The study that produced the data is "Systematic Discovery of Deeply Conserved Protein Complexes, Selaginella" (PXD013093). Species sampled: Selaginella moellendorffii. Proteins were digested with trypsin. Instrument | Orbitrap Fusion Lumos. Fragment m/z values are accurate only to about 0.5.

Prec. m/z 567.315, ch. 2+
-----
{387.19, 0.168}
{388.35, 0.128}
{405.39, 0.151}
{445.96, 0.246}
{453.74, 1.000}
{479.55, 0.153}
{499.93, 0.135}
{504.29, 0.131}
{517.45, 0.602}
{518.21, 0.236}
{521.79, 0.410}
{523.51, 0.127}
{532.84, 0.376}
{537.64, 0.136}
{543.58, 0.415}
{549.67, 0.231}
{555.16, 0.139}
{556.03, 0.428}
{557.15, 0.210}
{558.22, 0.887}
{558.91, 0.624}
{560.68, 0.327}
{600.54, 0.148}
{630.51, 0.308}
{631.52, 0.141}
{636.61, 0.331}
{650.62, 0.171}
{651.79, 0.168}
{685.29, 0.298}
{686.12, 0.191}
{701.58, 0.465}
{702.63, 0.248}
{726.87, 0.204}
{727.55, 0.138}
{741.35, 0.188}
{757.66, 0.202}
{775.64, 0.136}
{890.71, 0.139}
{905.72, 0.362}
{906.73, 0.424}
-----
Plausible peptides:
#1 LDGFALEQIK	98%
Molecular formula: C52H84N12O16; Theoretical neutral mass: 1132.6128 Da; Bond coverage: 4 of 9; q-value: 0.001; Observed mass: 1132.615 Da
Peak labels: 405.39 a4, 453.74 y8^2, 504.29 b5, 517.45 y4, 558.22 precursor-H2O^2, 630.51 y5, 631.52 y5 iso1, 701.58 y6, 702.63 y6 iso1, 905.72 y8